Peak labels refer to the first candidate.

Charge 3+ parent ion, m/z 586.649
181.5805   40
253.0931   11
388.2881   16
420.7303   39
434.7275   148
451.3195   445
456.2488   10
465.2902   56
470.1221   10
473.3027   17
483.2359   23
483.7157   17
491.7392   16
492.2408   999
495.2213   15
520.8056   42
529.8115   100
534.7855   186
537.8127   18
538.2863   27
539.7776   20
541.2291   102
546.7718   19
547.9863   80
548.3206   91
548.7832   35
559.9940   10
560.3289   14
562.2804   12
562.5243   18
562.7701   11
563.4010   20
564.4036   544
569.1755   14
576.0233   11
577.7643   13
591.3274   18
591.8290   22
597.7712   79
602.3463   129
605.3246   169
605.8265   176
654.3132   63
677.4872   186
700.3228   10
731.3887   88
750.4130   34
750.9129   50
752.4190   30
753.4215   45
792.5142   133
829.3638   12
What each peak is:
451.3195 y1 +K[TMTpro]
564.4036 y2 +L
677.4872 y3 +I
792.5142 y4 +D
465.2902 y5++ +H
529.8115 y6++ +E
700.3228 b3 +[TMTpro]-VS[Phospho]E
829.3638 b4 +E
483.7157 b5++ +H
541.2291 b6++ +D
597.7712 b7++ +I
654.3132 b8++ +L
520.8056 y6-H2O++
473.3027 b2-H3PO4
602.3463 b3-H3PO4
731.3887 b4-H3PO4
434.7275 b5-H3PO4++
492.2408 b6-H3PO4++
548.7832 b7-H3PO4++
605.3246 b8-H3PO4++
253.0931 int HD
495.2213 int EHDI
605.8265 b8-H3PO4++ iso1
Peptide call: [TMTpro]-VS[Phospho]EEHDILK[TMTpro] 0.99
Chemical formula: C62[13C]14H127N14[15N]4O26P; Monoisotopic mass: 1756.9258 Da; Explained intensity: 80%; Taxon: Mus musculus; Neutral mass: 1756.925 Da; Residues whose order the peaks leave open: V1-E3

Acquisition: Species sampled: Mus musculus. Experimental condition: material: bone marrow-derived macrophages. Protease for the digest: trypsin. MS2 spectra: CID, acquired on Orbitrap Eclipse.